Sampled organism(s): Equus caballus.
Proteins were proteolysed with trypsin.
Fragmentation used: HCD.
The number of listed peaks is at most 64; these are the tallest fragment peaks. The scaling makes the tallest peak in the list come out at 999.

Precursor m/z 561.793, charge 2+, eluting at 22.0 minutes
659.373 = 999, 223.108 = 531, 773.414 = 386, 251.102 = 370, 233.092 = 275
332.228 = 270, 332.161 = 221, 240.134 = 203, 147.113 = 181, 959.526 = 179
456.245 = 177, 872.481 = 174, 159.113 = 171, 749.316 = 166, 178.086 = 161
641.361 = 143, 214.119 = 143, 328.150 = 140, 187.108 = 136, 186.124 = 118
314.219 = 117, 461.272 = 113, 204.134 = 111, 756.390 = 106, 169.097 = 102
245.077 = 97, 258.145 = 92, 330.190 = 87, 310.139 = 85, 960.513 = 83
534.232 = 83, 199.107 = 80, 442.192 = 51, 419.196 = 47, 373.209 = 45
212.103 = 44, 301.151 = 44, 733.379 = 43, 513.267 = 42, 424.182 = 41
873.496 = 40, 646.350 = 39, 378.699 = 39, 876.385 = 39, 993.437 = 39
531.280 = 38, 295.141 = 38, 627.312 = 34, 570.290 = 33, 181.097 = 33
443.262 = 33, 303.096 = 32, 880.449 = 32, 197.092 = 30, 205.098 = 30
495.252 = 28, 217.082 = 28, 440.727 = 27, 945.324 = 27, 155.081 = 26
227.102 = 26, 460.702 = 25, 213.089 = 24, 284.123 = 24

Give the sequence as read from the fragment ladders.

The precursor appears at m/z 561.793 with charge 2+; its neutral mass is 1121.571 Da.

The y ladder begins at 19.018 (water plus a proton) and is read from the C-terminus:
y1 147.113: +128.095 = K
y2 204.134: +57.021 = G
y3 332.228: +128.094 = K
y4 461.272: +129.044 = E
y6 659.373: +198.101 = a gap that may be P + T (this step gives no order)
y7 773.414: +114.041 = N
y8 872.481: +99.067 = V
y9 959.526: +87.045 = S
Gap between the last y ion and the whole peptide (MH+): 163.05 = Y

So far the sequence reads YSVN<198.101>EKGK, with masses in place of the unread parts.

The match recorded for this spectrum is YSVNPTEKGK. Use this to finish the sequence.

PT accounts for the 198.101 gap (calc. 198.100).
Whole peptide: calculated 1121.572 Da, measured 1121.571.

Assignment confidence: 99%
Peak labels: 147.11 y1, 181.10 int(PT-H2O), 186.12 y2-H2O, 187.11 y2-NH3, 199.11 int(PT), 204.13 y2, 212.10 int(NP), 214.12 int(VN), 223.11 a2, 233.09 b2-H2O, 240.13 int(EK-H2O), 251.10 b2, 258.15 int(EK), 301.15 int(SVN), 310.14 int(PTE-H2O), 314.22 y3-H2O, 328.15 int(PTE), 330.19 y6²⁺, 332.16 b3-H2O, 332.23 y3, 378.70 y7-NH3²⁺, 442.19 int(NPTE), 443.26 y4-H2O, 456.25 int(PTEK), 461.27 y4, 513.27 int(PTEKG), 641.36 y6-H2O, 659.37 y6, 756.39 y7-NH3, 773.41 y7, 872.48 y8, 959.53 y9